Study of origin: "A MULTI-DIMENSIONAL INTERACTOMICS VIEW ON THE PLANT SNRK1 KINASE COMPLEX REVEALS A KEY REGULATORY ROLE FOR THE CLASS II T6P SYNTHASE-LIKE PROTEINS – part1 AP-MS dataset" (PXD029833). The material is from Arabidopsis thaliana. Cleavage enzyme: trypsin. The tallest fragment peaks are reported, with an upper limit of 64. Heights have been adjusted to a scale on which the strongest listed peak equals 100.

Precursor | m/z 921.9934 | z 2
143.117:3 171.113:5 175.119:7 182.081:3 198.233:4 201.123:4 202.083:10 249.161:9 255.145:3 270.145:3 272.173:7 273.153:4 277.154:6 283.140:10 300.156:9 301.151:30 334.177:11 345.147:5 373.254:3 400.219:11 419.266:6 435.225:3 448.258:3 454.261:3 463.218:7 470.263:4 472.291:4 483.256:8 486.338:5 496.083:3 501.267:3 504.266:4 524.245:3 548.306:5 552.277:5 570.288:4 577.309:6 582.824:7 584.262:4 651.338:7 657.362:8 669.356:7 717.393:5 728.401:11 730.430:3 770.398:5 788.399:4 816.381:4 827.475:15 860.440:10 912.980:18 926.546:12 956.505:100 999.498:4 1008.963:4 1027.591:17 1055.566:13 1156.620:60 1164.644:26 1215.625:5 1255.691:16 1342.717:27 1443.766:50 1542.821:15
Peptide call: NSVVTSVTVPEEDIVVR
ID confidence: very high, 99%
PTMs: none | Theoretical neutral mass: 1841.9735 Da | Precursor mass error: -0.7 ppm | Intensity explained: 60% | Bonds covered: 11 of 16 | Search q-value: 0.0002 | Measured neutral mass: 1841.972 Da
Ions assigned:
143.117 3 ?
171.113 5 ?
175.119 7 y1
182.081 3 ?
198.233 4 ?
201.123 4 VT internal
202.083 10 b2
249.161 9 ?
255.145 3 ?
270.145 3 ?
272.173 7 ?
273.153 4 a3
277.154 6 ?
283.140 10 b3-H2O
300.156 9 ?
301.151 30 b3
334.177 11 ?
345.147 5 ?
373.254 3 y3
400.219 11 b4
419.266 6 ?
435.225 3 ?
448.258 3 ?
454.261 3 ?
463.218 7 ?
470.263 4 ?
472.291 4 ?
483.256 8 b5-H2O
486.338 5 y4
496.083 3 ?
501.267 3 b5
504.266 4 ?
524.245 3 ?
548.306 5 ?
552.277 5 ?
570.288 4 b6-H2O
577.309 6 ?
582.824 7 ?
584.262 4 ?
651.338 7 ?
657.362 8 ?
669.356 7 b7-H2O
717.393 5 ?
728.401 11 ?
730.430 3 ?
770.398 5 b8-H2O
788.399 4 ?
816.381 4 ?
827.475 15 ?
860.440 10 ?
912.980 18 p-H2O²⁺
926.546 12 ?
956.505 100 y8
999.498 4 ?
1008.963 4 ?
1027.591 17 ?
1055.566 13 y9
1156.620 60 y10
1164.644 26 ?
1215.625 5 ?
1255.691 16 y11
1342.717 27 y12
1443.766 50 y13
1542.821 15 y14